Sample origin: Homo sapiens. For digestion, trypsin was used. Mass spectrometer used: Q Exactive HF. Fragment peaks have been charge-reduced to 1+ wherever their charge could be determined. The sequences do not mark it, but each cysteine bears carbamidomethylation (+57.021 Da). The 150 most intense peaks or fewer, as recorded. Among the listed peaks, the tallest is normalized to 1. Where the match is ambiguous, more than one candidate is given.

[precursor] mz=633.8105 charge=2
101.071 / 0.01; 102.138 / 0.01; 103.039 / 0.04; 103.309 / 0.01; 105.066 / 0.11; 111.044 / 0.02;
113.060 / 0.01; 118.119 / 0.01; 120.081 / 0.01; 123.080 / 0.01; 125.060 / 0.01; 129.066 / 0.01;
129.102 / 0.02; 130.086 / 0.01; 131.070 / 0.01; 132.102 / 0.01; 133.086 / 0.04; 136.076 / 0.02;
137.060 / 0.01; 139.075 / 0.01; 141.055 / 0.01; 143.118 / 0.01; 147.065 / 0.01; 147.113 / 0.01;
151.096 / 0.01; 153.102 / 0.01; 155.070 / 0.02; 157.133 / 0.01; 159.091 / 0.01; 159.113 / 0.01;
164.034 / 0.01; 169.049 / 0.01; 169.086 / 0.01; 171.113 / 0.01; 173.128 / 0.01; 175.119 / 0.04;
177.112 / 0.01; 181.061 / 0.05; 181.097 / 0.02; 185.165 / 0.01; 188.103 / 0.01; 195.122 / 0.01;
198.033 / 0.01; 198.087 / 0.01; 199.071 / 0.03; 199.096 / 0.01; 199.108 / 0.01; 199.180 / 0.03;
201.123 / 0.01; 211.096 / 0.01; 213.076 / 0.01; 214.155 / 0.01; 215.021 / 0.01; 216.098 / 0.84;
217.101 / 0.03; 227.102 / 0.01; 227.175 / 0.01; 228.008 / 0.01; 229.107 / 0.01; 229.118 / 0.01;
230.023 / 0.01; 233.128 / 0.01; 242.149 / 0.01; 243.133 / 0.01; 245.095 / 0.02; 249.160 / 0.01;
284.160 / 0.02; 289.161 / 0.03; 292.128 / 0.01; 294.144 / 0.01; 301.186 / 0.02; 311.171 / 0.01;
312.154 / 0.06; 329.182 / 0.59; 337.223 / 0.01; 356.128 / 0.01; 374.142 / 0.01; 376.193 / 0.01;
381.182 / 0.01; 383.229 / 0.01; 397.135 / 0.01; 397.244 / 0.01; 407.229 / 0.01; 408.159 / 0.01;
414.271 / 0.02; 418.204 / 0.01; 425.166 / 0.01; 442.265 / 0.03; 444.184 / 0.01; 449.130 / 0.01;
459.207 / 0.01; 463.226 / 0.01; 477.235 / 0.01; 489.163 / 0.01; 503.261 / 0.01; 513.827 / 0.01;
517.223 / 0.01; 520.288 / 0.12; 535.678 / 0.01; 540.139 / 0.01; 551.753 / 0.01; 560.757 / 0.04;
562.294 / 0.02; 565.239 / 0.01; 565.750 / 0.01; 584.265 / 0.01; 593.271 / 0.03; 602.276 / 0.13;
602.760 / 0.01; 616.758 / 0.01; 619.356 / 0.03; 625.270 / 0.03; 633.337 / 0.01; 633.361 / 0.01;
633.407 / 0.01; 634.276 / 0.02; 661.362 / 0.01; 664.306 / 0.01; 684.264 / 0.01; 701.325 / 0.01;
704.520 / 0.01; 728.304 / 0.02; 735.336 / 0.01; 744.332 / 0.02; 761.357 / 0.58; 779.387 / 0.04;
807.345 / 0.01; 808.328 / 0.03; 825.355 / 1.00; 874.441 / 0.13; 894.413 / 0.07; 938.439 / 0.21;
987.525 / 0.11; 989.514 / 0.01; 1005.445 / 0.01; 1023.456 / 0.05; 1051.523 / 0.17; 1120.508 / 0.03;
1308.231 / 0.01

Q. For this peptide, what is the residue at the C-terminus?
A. The residue is arginine (R).

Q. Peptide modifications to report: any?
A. Yes, it carries oxidation on M7.

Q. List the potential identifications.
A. SQLLPYM(+15.99)ENR
Confidence in the match: near certain

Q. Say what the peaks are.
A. immonium Q 101.071; immonium Y 136.076; y1 175.119; a2 188.103; b2-H2O 198.087; b2-NH3 199.071; internal LL-CO 199.180; internal QL-CO 214.155; b2 216.098; b2 M+1 217.101; internal LL 227.175; internal QL 242.149; y2 289.161; a3 301.186; b3-H2O 311.171; b3-NH3 312.154; b3 329.182; internal PYM(+15.99) 408.159; a4 414.271; y3 418.204; b4 442.265; y4 565.239; y5-CH4SO 664.306; y5 728.304; y6-CH4SO 761.357; y6-H2O 807.345; y6-NH3 808.328; y6 825.355; y7-CH4SO 874.441; y7 938.439; y8-CH4SO 987.525; y8 1051.523

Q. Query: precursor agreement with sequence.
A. Calculated m/z: 633.8110; error: -0.8 ppm.